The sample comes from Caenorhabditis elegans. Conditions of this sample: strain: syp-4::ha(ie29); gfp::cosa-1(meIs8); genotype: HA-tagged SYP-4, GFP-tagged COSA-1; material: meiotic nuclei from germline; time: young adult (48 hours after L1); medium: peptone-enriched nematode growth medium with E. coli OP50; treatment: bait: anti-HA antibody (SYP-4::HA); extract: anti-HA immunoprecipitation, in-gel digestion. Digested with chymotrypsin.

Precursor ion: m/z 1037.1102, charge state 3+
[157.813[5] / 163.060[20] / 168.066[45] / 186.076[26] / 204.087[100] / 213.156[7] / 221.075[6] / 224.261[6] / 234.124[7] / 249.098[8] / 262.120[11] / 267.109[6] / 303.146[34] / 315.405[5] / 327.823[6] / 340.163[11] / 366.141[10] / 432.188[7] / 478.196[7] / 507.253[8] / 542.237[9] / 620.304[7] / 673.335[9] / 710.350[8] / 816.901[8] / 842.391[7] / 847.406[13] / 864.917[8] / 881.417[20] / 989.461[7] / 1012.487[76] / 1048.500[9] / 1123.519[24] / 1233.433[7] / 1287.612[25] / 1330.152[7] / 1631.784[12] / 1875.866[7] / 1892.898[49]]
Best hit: N[Glycan:HexNAc2Hex5]FTDKFQPNQIQEHF
ID confidence: 0.90
Chemical formula: C132H197N25O61
Monoisotopic mass: 3108.3082 Da
Precursor error: +0.2 ppm
Bond coverage: 7 of 14
Observed mass: 3108.309 Da
Interpreted peaks: 303.146 -> y2; 432.188 -> y3; 673.335 -> y5; 1012.487 -> y8; 1287.612 -> y10; 1631.784 -> y13; 262.120 -> b2; 478.196 -> b4; 881.417 -> b7; 542.237 -> y4-H2O; 1123.519 -> y9-NH3; 234.124 -> a2; 168.066 -> oxonium HexNAc-2H2O; 186.076 -> oxonium HexNAc-H2O; 204.087 -> oxonium HexNAc; 366.141 -> oxonium HexHexNAc; 1048.500 -> Y1++; 1892.898 -> Y0; 249.098 -> int EH-H2O; 267.109 -> int EH; 340.163 -> int QPN; 710.350 -> int PNQIQE